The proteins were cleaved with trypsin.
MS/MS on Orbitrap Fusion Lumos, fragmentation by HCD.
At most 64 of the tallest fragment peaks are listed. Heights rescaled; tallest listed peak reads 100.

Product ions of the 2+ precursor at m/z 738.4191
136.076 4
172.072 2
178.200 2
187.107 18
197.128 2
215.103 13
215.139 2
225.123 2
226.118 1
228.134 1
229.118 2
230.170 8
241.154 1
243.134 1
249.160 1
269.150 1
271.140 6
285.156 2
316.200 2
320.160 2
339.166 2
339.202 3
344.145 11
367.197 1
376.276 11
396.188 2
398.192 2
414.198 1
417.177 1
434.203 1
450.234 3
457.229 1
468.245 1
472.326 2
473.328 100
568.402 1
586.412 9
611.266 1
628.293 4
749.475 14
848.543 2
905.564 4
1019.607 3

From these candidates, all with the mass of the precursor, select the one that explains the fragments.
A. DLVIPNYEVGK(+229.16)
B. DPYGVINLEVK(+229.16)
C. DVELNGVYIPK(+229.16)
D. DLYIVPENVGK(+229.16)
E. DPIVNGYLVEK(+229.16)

C

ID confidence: 99%
Peaks accounted for: {"immonium Y": 136.076, "internal-NG": 172.072, "a2": 187.107, "b2": 215.103, "internal-EL-CO": 215.139, "internal-EL-H2O": 225.123, "internal-LN": 228.134, "internal-VE": 229.118, "tag ion": 230.170, "internal-EL": 243.134, "internal-NGV": 271.140, "internal-LNG": 285.156, "internal-GVY": 320.160, "b3": 344.145, "y1": 376.276, "internal-ELNG": 414.198, "internal-NGVY": 434.203, "b4": 457.229, "y2": 473.328, "y3-H2O": 568.402, "y3": 586.412, "b6-NH3": 611.266, "b6": 628.293, "y4": 749.475, "y5": 848.543, "y6": 905.564, "y7": 1019.607}